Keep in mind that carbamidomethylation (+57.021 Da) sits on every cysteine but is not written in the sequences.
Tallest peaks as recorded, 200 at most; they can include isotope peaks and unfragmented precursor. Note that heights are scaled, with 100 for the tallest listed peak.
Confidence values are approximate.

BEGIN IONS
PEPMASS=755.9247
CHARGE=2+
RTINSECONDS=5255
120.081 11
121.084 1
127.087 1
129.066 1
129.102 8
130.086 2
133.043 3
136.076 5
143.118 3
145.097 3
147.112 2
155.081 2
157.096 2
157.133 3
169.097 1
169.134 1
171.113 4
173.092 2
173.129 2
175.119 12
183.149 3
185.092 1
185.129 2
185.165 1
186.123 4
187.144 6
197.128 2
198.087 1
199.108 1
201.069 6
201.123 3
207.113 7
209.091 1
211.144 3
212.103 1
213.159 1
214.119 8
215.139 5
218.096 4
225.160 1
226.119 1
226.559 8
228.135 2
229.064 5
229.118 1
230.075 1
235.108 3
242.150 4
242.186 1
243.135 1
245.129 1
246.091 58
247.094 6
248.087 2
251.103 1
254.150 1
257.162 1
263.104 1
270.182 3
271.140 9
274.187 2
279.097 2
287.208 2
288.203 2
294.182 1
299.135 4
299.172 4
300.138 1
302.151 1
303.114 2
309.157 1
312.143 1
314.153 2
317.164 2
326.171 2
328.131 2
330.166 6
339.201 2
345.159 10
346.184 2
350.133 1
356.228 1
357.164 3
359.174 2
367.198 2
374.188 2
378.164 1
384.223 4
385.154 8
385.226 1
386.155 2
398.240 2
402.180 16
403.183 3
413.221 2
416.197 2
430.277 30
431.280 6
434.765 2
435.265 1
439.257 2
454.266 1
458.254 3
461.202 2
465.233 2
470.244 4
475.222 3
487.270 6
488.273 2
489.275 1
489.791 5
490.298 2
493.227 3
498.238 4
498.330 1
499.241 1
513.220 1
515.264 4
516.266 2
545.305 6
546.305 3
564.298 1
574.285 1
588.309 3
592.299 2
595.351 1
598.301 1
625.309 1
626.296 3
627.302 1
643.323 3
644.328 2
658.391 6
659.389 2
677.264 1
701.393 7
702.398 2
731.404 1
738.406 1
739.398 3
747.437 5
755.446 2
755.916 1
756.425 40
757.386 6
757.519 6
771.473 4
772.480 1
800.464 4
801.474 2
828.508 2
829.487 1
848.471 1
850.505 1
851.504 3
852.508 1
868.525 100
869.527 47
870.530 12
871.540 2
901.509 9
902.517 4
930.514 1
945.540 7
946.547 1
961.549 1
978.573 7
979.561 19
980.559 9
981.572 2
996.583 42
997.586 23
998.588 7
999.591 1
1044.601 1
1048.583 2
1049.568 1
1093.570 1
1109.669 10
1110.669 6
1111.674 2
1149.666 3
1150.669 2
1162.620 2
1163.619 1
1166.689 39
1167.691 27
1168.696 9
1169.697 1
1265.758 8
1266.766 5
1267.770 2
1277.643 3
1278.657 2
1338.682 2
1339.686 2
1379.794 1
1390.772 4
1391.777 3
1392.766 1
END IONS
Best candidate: MNVGIQPLLDGVVR 99%
Elemental formula: C66H115N19O19S
Error: +0.7 ppm
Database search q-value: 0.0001
Taxon: Fervidobacterium pennivorans
Stretches of unproven order: G11-V12
Fragment ions: y1 = 175.119, y2 = 274.187, y4 = 430.277, y5 = 545.305, y6 = 658.391, y7 = 771.473, y8 = 868.525, y8 2+ = 434.765, y9 = 996.583, y10 = 1109.669, y11 = 1166.689, y12 = 1265.758, y13 = 1379.794, b2 = 246.091, b3 = 345.159, b4 = 402.180, b5 = 515.264, b6 = 643.323, y2-NH3 = 257.162, y3-NH3 = 356.228, y8-NH3 = 851.504, y9-H2O = 978.573, y9-NH3 = 979.561, y9-H2O 2+ = 489.791, y11-NH3 = 1149.666, b2-NH3 = 229.064, b3-NH3 = 328.131, b4-NH3 = 385.154, b5-NH3 = 498.238, b6-H2O = 625.309, b6-NH3 = 626.296, a2 = 218.096, a3 = 317.164, a4 = 374.188, a5 = 487.270, internal-VG-CO = 129.102, internal-GI-CO = 143.118, internal-VG = 157.096, internal-GI = 171.113, internal-PL-CO = 183.149, internal-NV-CO = 186.123, internal-LD-CO = 201.123, internal-PL = 211.144, internal-NV = 214.119, internal-QP = 226.119, internal-LD = 229.118, internal-IQ = 242.150, internal-VGI = 270.182, internal-NVG = 271.140, internal-GIQ = 299.172, internal-IQP = 339.201, internal-NVGI = 384.223, internal-VGIQ = 398.240, internal-PLLD = 439.257, b2 M+1 = 247.094, internal-NVGI M+1 = 385.226, b4-NH3 M+1 = 386.155, b4 M+1 = 403.183, y4 M+1 = 431.280, y8 2+ M+1 = 435.265, a5 M+1 = 488.273, a5 M+2 = 489.275, b5-NH3 M+1 = 499.241, b5 M+1 = 516.266, y5 M+1 = 546.305, b6-NH3 M+1 = 627.302, b6 M+1 = 644.328, y6 M+1 = 659.389, y7 M+1 = 772.480, y8-NH3 M+1 = 852.508, y8 M+1 = 869.527, y8 M+2 = 870.530, y8 M+3 = 871.540, y9-NH3 M+1 = 980.559, y9 M+1 = 997.586, y9 M+2 = 998.588, y9 M+3 = 999.591, y10 M+1 = 1110.669, y10 M+2 = 1111.674, y11-NH3 M+1 = 1150.669, y11 M+1 = 1167.691, y11 M+2 = 1168.696, y11 M+3 = 1169.697, y12 M+1 = 1266.766, y12 M+2 = 1267.770
Likely interfering peptide: SFDNFTVLLENGR, 2+, precursor 756.38. Ions: b2 = 235.108, y3 = 346.184, b3 = 350.133, y5 = 588.309, y6 = 701.393, y7 = 800.464, y8 = 901.509, y9 = 1048.583, y10 = 1162.620, y11 = 1277.643

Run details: Sample: Fervidobacterium pennivorans DSM 9078. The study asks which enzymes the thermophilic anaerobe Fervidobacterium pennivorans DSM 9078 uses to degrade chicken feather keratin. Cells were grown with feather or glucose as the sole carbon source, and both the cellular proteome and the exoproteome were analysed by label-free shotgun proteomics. The sample: strain: DSM 9078; genome: CP003260. Protein digestion was performed with trypsin. Source instrument: Orbitrap Exploris 480.